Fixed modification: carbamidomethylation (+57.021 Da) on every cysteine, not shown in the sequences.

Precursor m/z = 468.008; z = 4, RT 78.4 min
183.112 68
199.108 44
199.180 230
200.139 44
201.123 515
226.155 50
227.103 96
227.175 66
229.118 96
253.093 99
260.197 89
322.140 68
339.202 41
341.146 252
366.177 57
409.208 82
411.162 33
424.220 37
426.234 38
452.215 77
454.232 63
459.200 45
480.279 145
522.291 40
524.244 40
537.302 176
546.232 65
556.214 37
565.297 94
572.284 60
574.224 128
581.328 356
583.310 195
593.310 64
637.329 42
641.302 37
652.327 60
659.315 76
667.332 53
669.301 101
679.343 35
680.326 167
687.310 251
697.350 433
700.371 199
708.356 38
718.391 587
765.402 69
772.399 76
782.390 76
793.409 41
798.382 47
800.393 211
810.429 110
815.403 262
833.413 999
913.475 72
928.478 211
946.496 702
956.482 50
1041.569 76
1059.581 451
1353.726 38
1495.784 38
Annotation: [(199.108, "PE-CO internal"), (199.180, "IL-CO internal"), (201.123, "a2"), (226.155, "KP internal"), (227.103, "PE internal"), (227.175, "IL internal"), (229.118, "b2"), (253.093, "DH internal"), (260.197, "y2"), (322.140, "TGY internal"), (339.202, "b3-H2O"), (341.146, "PEN internal"), (366.177, "IDH internal"), (411.162, "DHTG internal"), (454.232, "PENI internal"), (459.200, "HTGY internal"), (480.279, "y4"), (565.297, "b5-H2O"), (581.328, "y5"), (583.310, "b5"), (679.343, "b6-H2O"), (680.326, "b6-NH3"), (697.350, "b6"), (700.371, "y6-H2O"), (718.391, "y6"), (793.409, "b7-NH3"), (810.429, "b7"), (815.403, "y7-H2O"), (833.413, "y7"), (928.478, "y8-H2O"), (946.496, "y8"), (1041.569, "y9-H2O"), (1059.581, "y9"), (1495.784, "y13-NH3")]
Hits:
1) DLKPENILIDHTGYLK (prob. 65%)
2) DLKPENILLDHTGYIK (prob. 35%)

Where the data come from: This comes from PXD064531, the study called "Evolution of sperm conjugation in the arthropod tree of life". Cleavage enzyme: trypsin. Acquisition was done on Orbitrap Fusion Lumos.